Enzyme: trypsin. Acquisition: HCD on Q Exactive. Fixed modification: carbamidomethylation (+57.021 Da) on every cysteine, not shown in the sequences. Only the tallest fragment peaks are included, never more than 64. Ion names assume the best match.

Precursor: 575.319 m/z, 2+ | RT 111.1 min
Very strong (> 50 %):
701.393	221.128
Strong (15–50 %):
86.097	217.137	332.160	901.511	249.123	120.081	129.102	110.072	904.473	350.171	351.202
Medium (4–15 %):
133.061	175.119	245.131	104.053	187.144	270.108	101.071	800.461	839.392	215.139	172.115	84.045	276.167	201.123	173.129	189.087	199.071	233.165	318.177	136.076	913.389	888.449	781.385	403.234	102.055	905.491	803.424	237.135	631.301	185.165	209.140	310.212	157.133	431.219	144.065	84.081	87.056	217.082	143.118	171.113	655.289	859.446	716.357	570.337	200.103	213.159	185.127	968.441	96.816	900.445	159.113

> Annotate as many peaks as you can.
175.12 (y1 +R) | 276.17 (y2 +T) | 701.39 (y6) | 351.20 (y6++) | 800.46 (y7 +V) | 901.51 (y8 +T) | 249.12 (b2 +TF) | 350.17 (b3 +T) | 332.16 (b3-H2O) | 221.13 (a2) | 173.13 (int(TV-CO)) | 189.09 (int(ST)) | 201.12 (int(TV)) | 310.21 (int(VPI)) | 84.05 (imm(Q-NH3)) | 86.10 (imm(L/I)) | 101.07 (imm(Q)) | 120.08 (imm(F))

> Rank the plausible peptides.
TFTVPIQSTR
Chance of being right: 0.98
Other contenders: n/a

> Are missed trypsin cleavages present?
Zero missed sites.

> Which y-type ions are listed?
y1, y2, y6, y7 and y8.

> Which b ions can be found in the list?
b2 and b3.

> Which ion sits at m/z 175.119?
Ion y1 is the peak at m/z 175.119: the last residue (R), charge 1+.